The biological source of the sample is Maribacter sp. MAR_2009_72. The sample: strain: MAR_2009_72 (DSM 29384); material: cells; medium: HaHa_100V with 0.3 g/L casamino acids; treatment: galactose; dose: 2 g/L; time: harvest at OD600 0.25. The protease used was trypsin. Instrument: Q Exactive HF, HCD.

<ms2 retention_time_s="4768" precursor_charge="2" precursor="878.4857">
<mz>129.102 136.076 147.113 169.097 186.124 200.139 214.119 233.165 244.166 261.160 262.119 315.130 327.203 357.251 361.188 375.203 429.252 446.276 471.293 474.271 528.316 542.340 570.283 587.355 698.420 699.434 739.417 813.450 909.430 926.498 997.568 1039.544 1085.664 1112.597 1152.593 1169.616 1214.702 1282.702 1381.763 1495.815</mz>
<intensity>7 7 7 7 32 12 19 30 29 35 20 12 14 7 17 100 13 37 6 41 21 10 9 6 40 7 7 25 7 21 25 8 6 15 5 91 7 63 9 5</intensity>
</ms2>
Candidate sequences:
1. LFNVIGDAIDGLGNLPK 99%
Error: +0.1 ppm | Bond coverage: 13 of 16 | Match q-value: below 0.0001 | Order not fixed by the main ion series: L1-F2, A8-I9, G11-L12
Labelled peaks: b3 = 375.20; y12 = 1169.62; y13 = 1282.70; b4 = 474.27; y7 = 698.42; a4 = 446.28; b2 = 261.16; internal NV-CO = 186.12; a2 = 233.17; y2 = 244.17; y8 = 813.45; y10 = 997.57; y5 = 528.32; b9-NH3 = 926.50; internal FN = 262.12; internal NV = 214.12; internal FNV = 361.19; y11 = 1112.60; internal NVI = 327.20; y14 = 1381.76; y1-H2O = 129.10; y1 = 147.11; y3 = 357.25; b5 = 587.36; y4 = 471.29; y12-NH3 = 1152.59; y15 = 1495.82